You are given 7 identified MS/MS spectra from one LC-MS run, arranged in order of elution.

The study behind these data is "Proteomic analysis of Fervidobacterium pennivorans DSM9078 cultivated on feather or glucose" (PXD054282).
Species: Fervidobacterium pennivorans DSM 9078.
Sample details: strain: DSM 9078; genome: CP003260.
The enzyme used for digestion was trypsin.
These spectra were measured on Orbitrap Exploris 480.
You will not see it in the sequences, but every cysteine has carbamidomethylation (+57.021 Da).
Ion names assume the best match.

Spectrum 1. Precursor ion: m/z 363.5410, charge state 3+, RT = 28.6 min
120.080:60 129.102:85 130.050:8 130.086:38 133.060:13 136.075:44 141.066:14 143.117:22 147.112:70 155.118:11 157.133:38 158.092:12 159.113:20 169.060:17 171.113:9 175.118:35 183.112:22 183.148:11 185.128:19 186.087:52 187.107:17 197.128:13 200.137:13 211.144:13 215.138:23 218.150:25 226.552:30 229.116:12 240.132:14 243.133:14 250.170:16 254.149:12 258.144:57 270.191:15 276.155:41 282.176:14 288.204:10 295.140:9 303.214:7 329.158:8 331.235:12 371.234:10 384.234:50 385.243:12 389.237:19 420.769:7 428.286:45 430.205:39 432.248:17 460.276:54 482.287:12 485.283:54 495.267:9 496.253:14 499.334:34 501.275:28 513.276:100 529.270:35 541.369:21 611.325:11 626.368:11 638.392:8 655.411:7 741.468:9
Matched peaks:
ion	m/z
y_1-NH3	158.092
y_1	175.118
y_4^2+	250.170
y_2	303.214
y_6^2+	371.234
y_7^2+	420.769
y_4	499.334
y_6	741.468
Sequence: M[Oxidation]TVELPVKR
Match confidence: probable, 90%

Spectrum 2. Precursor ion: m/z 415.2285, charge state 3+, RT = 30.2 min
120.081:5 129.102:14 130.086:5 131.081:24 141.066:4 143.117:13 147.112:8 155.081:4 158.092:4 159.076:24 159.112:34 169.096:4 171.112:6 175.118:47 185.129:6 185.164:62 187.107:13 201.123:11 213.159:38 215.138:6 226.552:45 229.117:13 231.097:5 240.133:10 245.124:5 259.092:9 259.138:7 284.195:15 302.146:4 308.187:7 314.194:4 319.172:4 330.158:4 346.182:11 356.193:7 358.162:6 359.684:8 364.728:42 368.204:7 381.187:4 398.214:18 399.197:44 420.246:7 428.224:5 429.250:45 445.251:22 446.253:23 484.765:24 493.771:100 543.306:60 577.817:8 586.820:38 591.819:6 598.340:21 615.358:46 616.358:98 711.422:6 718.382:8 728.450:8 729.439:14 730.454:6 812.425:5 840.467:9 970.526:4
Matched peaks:
ion	m/z
a_2	131.081
b_2-H2O	141.066
IG-CO internal	143.117
y_1-NH3	158.092
b_2	159.076
SV-CO internal	159.112
SV-H2O internal	169.096
IG internal	171.112
y_1	175.118
SV internal	187.107
VE-CO internal	201.123
VE internal	229.117
EE-CO internal	231.097
b_3-H2O	240.133
EE internal	259.092
y_5^2+	308.187
y_2-NH3	314.194
VEE internal	358.162
y_6^2+	364.728
y_7-H2O^2+	420.246
y_7^2+	429.250
y_8-H2O^2+	484.765
y_8^2+	493.771
y_9^2+	543.306
y_10-H2O^2+	577.817
y_10^2+	586.820
y_5-NH3	598.340
y_6-NH3	711.422
y_6	728.450
y_7-NH3	840.467
Sequence: ASVEEIGNIRR
Match confidence: secure, 99%
Likely interfering peptide: VLAVVGNR (2+), giving b_2 213.159, b_3 284.195, y_3 346.182, y_4 445.251, y_6 615.358

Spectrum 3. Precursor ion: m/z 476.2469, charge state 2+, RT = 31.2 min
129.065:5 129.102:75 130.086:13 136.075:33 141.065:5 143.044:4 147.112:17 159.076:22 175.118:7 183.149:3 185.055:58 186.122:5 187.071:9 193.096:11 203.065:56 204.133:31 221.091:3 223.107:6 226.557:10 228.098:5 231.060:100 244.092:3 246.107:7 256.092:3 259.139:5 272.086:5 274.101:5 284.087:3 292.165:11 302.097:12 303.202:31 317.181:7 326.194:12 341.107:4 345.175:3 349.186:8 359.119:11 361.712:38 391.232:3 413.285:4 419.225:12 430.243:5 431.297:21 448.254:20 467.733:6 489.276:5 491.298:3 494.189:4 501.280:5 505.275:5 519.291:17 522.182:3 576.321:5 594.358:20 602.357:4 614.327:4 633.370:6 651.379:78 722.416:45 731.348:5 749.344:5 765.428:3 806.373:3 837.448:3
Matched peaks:
ion	m/z
imm. Y	136.075
a_2	159.076
y_1	175.118
b_2	187.071
prec-NH3^2+	467.733
y_4	489.276
y_5	602.357
y_6	765.428
Sequence: GEYLSVQR
Match confidence: probable, 90%

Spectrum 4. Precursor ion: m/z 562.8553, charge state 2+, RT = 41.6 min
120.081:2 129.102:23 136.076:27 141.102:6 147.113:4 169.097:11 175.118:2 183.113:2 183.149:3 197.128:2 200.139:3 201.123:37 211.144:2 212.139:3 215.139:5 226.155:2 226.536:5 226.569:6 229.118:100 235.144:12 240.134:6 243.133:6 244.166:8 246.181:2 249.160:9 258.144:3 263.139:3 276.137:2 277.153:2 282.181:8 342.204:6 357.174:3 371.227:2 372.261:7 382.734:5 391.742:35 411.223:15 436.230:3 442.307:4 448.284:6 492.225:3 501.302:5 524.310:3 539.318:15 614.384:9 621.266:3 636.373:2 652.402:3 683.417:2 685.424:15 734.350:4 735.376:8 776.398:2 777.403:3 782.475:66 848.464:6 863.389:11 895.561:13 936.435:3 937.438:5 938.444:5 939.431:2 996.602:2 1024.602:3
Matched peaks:
ion	m/z
y_1-H2O	129.102
y_1	147.113
y_2	246.181
b_6^2+	342.204
y_4	442.307
y_6-H2O	652.402
b_6	683.417
y_9	996.602
Sequence: KNVIEVPVVK
Match confidence: probable, 85%
Close rivals: none of these (outside chance, 15%)
Likely interfering peptide: YVEIEEGMR (2+), giving y_1 175.118, b_2 263.139, y_4 492.225, y_5 621.266, y_6 734.350, y_7 863.389

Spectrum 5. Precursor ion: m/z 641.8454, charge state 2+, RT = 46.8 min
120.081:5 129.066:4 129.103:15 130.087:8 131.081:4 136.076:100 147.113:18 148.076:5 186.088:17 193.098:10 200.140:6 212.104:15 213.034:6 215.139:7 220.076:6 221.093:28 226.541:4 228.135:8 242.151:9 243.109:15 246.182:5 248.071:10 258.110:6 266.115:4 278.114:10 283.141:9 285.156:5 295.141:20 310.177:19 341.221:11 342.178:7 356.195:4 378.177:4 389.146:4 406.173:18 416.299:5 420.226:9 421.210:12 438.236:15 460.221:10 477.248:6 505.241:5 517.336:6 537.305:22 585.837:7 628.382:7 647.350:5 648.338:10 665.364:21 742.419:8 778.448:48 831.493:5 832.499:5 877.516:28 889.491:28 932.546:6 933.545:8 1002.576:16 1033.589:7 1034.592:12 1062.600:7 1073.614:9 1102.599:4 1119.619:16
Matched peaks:
ion	m/z
y_1-H2O	129.103
y_1-NH3	130.087
imm. Y	136.076
y_1	147.113
GQ internal	186.088
a_2	193.098
QV-CO internal	200.140
b_2	221.093
QV internal	228.135
LQ internal	242.151
GGQ internal	243.109
b_3	278.114
GQV internal	285.156
y_2	310.177
QVL internal	341.221
GGQV internal	342.178
QVQ internal	356.195
a_4	378.177
b_4-NH3	389.146
b_4	406.173
y_3-H2O	420.226
y_3-NH3	421.210
y_3	438.236
a_5	477.248
b_5	505.241
y_4	537.305
y_5-NH3	648.338
y_5	665.364
y_6	778.448
y_7	877.516
y_9	1062.600
y_10-NH3	1102.599
y_10	1119.619
Sequence: YGGQVLQVQYK
Match confidence: secure, 99%

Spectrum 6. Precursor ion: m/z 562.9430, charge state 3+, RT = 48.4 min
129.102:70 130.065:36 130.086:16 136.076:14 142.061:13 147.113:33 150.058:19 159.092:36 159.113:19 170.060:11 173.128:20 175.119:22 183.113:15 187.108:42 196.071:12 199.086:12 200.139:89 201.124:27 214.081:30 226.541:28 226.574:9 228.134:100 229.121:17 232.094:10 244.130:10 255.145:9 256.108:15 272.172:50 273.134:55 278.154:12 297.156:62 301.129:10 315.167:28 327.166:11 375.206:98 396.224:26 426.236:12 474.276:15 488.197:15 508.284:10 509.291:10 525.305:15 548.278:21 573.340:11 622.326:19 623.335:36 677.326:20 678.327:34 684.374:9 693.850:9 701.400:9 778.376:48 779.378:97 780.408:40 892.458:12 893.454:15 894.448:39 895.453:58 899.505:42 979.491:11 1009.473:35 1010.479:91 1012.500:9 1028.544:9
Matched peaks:
ion	m/z
y_1-H2O	129.102
y_1-NH3	130.086
y_1	147.113
imm. W	159.092
a_2	273.134
y_2	278.154
b_2	301.129
PTQ internal	327.166
y_3	375.206
PTQV internal	426.236
y_4	474.276
DDKE internal	488.197
PTQVV internal	525.305
y_5	573.340
y_6-NH3	684.374
y_12^2+	693.850
y_6	701.400
y_13-NH3^2+	778.376
y_8	899.505
y_9	1028.544
Sequence: NWDDKEPTQVVPMK
Match confidence: secure, 99%

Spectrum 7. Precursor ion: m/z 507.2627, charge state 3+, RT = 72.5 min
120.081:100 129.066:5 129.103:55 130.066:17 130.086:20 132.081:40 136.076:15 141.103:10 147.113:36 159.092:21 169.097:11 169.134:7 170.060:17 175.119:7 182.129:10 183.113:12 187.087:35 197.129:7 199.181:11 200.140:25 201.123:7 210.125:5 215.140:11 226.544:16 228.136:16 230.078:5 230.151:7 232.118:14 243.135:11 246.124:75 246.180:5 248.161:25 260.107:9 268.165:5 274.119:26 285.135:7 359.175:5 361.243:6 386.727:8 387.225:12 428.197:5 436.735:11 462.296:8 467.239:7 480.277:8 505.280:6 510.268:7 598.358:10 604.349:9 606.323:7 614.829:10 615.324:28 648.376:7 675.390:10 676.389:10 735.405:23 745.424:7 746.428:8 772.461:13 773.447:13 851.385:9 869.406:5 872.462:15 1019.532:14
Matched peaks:
ion	m/z
imm. F	120.081
y_1-H2O	129.103
y_1-NH3	130.086
y_1	147.113
imm. W	159.092
TL-H2O internal	197.129
TL internal	215.140
y_2-H2O	230.151
a_2	246.124
y_2	248.161
b_2	274.119
FH internal	285.135
y_3	361.243
b_7-NH3^2+	428.197
y_7^2+	436.735
y_4	462.296
y_8^2+	510.268
y_10-H2O^2+	614.829
y_10-NH3^2+	615.324
y_5	648.376
y_6	735.405
y_7	872.462
y_8	1019.532
Sequence: SWQVFHSWTLTK
Match confidence: secure, 99%
Likely interfering peptide: NLKLEFPAVCVVK (3+), giving b_2 228.136, y_2 246.180, y_4 505.280, b_5 598.358, y_5 604.349, y_6 675.390, b_6 745.424